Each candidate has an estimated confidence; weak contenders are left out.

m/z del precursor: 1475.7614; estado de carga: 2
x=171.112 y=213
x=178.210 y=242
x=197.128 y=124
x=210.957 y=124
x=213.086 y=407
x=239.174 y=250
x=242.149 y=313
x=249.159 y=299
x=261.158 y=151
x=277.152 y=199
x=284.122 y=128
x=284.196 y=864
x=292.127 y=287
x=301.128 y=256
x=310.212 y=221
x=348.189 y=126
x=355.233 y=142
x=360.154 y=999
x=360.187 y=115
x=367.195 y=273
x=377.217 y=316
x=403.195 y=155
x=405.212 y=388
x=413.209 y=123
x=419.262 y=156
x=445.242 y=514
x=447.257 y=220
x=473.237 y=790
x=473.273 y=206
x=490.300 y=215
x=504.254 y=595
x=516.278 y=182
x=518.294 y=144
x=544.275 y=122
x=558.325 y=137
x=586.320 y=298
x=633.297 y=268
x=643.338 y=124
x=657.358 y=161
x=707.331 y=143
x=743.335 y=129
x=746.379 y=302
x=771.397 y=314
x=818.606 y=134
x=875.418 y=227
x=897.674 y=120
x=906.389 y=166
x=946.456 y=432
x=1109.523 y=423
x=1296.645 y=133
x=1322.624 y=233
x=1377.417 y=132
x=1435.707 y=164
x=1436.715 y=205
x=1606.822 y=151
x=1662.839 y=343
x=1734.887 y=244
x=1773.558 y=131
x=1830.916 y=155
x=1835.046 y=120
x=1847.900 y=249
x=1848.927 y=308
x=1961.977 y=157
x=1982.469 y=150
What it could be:
1. GILYAPDFLINAGGIINVYAELEHYGK [almost certain]
Modifications: none; Precursor mass error: -6.6 ppm; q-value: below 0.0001; Protein match: Leucine dehydrogenase (Fjoh_2201, A5FHT8); Protein's organism: Flavobacterium johnsoniae; Observed mass: 2949.508 Da
Fragment ions: 171.11 b2 | 284.12 int APD | 284.20 b3 | 348.19 int LYA | 360.15 int PDF | 367.20 y3 | 419.26 a4 | 445.24 int LYAP | 447.26 b4 | 473.24 int PDFL | 490.30 a5 | 504.25 y4 | 518.29 b5 | 586.32 int PDFLI | 633.30 y5 | 746.38 y6 | 875.42 y7 | 946.46 y8 | 1109.52 y9 | 1322.62 y11 | 1435.71 y12 | 1436.72 y12 isotope | 1662.84 y15 | 1847.90 y17

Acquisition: Species sampled: Flavobacterium johnsoniae UW101. Experimental condition: strain: UW101; material: soluble fraction; extract: SDS-PAGE gel bands, trypsin digest. The digest was prepared with trypsin. Analysis was carried out on Orbitrap Fusion Lumos.